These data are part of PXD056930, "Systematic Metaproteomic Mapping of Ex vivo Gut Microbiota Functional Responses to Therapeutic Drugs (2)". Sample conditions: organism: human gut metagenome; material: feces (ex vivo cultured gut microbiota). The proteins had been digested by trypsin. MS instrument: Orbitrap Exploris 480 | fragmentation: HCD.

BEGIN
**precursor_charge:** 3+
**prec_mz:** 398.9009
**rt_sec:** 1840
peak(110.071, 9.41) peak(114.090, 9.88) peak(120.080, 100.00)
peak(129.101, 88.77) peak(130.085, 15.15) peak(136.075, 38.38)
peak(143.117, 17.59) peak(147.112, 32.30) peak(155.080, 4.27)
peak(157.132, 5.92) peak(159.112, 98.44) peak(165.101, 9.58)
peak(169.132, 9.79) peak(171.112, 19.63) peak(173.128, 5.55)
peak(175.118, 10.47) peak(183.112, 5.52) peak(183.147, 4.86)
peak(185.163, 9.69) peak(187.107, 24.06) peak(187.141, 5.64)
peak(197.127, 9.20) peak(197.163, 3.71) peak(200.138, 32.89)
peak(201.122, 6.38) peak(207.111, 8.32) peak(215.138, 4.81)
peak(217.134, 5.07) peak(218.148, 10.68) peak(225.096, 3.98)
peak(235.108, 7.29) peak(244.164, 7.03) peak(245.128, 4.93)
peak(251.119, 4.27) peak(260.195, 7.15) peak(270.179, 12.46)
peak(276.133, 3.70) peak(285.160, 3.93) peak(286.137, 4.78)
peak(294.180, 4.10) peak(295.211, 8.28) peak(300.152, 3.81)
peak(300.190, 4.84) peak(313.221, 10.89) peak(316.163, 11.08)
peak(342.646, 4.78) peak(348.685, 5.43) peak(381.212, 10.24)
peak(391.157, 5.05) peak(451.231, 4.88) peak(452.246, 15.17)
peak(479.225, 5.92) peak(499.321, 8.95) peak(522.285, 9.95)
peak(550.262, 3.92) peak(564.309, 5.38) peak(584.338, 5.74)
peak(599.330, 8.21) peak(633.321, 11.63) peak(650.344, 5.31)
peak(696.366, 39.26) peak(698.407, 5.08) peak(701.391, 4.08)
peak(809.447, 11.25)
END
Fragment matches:
147.11 y1 +K
218.15 y2 +A
381.21 y3 +Y
452.25 y4 +A
696.37 y6 +PF
348.69 y6++
809.45 y7 +L
187.11 b2 +SV
499.32 b5 +AKL
129.10 y1-H2O
130.09 y1-NH3
200.14 y2-H2O
201.12 y2-NH3
159.11 a2
143.12 internal-VA-CO
171.11 internal-VA
207.11 internal-AY-CO
217.13 internal-PF-CO
235.11 internal-AY
245.13 internal-PF
313.22 internal-AKL
316.16 internal-PFA
479.23 internal-PFAY
550.26 internal-PFAYA
120.08 immonium F
136.08 immonium Y
Peptide: SVAKLPFAYAK
ID confidence: 99%
Mods: none
Formula: C58H91N13O14
Backbone bonds with an ion: 7 of 10
Neutral mass: 1193.681 Da
Residues the ladder does not order: S1-V2, A3-K4, P6-F7